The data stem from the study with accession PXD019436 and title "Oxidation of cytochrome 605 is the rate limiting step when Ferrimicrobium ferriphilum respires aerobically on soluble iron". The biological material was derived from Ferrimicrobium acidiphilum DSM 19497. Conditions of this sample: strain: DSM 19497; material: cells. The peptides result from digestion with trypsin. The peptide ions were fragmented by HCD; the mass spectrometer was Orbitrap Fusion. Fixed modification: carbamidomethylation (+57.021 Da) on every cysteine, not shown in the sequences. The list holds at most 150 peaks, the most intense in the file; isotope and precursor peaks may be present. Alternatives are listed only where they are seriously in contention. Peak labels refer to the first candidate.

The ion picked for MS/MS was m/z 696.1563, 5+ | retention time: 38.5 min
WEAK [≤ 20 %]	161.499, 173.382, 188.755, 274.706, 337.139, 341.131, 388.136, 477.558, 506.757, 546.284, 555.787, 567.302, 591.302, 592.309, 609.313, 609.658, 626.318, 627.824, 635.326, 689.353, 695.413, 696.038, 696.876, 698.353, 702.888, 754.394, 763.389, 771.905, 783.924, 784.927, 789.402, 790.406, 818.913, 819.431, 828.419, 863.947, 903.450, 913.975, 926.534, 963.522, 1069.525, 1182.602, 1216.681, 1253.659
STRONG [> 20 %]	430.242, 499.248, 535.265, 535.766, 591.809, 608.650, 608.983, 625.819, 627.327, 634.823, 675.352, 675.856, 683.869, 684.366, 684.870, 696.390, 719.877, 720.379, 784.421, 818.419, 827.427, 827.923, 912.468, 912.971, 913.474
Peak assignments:
430.24 → y4
567.30 → y5
698.35 → y6
506.76 → y10++
1069.53 → y11
535.27 → y11++
1182.60 → y12
591.81 → y12++
1253.66 → y13
627.33 → y13++
683.87 → y14++
783.92 → y16++
863.95 → y17++
912.47 → y18++
608.65 → y18+++
499.25 → b8++
555.79 → b9++
591.30 → b10++
634.82 → b11++
684.37 → b12++
719.88 → b13++
763.39 → b14++
827.43 → b15++
903.45 → y18-H2O++
625.82 → b11-H2O++
675.35 → b12-H2O++
754.39 → b14-H2O++
818.42 → b15-H2O++
535.77 → y11++ iso1
592.31 → y12++ iso1
608.98 → y18+++ iso1
609.31 → y18+++ iso2
626.32 → b11-H2O++ iso1
627.82 → y13++ iso1
635.33 → b11++ iso1
675.86 → b12-H2O++ iso1
684.87 → b12++ iso1
720.38 → b13++ iso1
784.42 → y16++ iso1
784.93 → y16++ iso2
818.91 → b15-H2O++ iso1
827.92 → b15++ iso1
828.42 → b15++ iso2
912.97 → y18++ iso1
913.47 → y18++ iso2
913.98 → y18++ iso3
Best hit: FRDLEHQAIASVASQPCTVLALGGGSLMHPGTR (99%)
PTMs: only the fixed ones
Precursor mass error: -0.0 ppm
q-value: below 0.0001
Protein: Shikimate kinase (aroK3, A0A0D8FRL9)
Position in protein: 72-104
Protein's organism: Ferrimicrobium acidiphilum
Neutral mass: 3475.745 Da